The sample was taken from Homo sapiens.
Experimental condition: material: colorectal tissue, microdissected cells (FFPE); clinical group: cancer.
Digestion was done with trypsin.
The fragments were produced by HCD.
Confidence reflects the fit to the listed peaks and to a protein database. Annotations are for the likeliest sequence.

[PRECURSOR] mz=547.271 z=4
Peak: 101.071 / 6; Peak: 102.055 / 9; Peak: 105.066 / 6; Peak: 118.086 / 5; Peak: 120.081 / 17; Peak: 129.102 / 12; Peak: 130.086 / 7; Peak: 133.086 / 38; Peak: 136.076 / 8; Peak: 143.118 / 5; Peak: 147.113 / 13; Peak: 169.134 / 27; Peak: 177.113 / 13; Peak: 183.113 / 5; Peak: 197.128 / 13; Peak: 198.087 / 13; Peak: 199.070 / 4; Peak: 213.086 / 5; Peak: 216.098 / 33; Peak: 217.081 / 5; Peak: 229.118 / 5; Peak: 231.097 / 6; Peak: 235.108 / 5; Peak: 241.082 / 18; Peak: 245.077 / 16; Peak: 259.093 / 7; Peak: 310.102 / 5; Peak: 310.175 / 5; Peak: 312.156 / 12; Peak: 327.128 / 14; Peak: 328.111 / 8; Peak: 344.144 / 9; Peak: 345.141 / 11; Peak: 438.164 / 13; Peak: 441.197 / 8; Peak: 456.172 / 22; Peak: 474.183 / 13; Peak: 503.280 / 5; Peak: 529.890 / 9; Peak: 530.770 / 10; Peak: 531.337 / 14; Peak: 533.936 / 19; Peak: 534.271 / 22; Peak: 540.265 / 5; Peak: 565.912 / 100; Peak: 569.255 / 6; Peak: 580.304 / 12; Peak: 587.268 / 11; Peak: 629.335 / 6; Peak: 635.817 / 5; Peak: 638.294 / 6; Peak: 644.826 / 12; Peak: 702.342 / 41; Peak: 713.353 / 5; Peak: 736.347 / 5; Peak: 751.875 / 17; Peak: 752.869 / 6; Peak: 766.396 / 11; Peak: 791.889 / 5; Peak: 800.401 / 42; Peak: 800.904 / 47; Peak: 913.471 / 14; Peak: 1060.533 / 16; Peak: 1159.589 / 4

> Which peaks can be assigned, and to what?
147.11 [y1 +K], 310.18 [y2 +Y], 629.34 [y4 +RY], 766.40 [y5 +H], 913.47 [y6 +F], 1060.53 [y7 +F], 530.77 [y7++], 1159.59 [y8 +V], 580.30 [y8++], 644.83 [y9++ +E], 702.34 [y10++ +D], 751.88 [y11++ +V], 800.40 [y12++ +P], 533.94 [y12+++], 259.09 [b2 +EE], 474.18 [b4 +SQ], 587.27 [b5 +I], 129.10 [y1-H2O], 130.09 [y1-NH3], 635.82 [y9-H2O++], 791.89 [y12-NH3++], 241.08 [b2-H2O], 328.11 [b3-H2O], 456.17 [b4-H2O], 569.26 [b5-H2O], 102.06 [a1], 231.10 [a2], 169.13 [internal PV-CO], 197.13 [internal PV], 198.09 [internal SQ-H2O], 199.07 [internal ES-H2O], 216.10 [internal SQ], 217.08 [internal ES], 229.12 [internal EV], 245.08 [internal DE], 312.16 [internal PVD], 327.13 [internal ESQ-H2O], 344.14 [internal VDE], 345.14 [internal ESQ], 441.20 [internal PVDE], 540.27 [internal PVDEV], 101.07 [imm. Q], 120.08 [imm. F], 136.08 [imm. Y], 534.27 [y12+++ 13C], 800.90 [y12++ 13C]

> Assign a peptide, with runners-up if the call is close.
EESQIPVDEVFFHRYYK, probability 99%

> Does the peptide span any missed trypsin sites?
1 in total, after R14.